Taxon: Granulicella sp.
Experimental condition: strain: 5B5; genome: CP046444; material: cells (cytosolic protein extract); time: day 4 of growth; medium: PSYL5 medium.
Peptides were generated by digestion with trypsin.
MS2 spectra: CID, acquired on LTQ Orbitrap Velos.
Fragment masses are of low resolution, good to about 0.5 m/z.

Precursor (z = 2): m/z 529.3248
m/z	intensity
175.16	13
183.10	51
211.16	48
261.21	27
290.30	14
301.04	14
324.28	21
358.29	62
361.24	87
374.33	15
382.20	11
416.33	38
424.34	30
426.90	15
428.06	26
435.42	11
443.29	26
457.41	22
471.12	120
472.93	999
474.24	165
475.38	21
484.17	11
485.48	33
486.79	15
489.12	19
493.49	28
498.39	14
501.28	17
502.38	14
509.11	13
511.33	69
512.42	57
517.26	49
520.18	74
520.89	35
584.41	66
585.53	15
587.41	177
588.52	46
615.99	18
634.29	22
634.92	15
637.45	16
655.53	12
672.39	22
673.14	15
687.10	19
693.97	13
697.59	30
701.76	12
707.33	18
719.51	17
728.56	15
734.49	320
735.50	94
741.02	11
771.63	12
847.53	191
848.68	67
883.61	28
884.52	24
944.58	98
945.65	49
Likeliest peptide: IPIFLIADR (prob. 99%)
Mods: none; Matched intensity: 71%; Bonds covered: 7 of 8; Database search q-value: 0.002; Observed mass: 1056.635 Da; Stretches of unproven order: A7-D8
Labelled peaks: [(183.10, "a2"), (211.16, "b2"), (324.28, "b3"), (361.24, "y3"), (424.34, "y7++"), (443.29, "a4"), (472.93, "y8++"), (474.24, "y4"), (475.38, "y4 isotope"), (584.41, "b5"), (585.53, "b5 isotope"), (587.41, "y5"), (588.52, "y5 isotope"), (697.59, "b6"), (734.49, "y6"), (735.50, "y6 isotope"), (847.53, "y7"), (848.68, "y7 isotope"), (883.61, "b8"), (944.58, "y8"), (945.65, "y8 isotope")]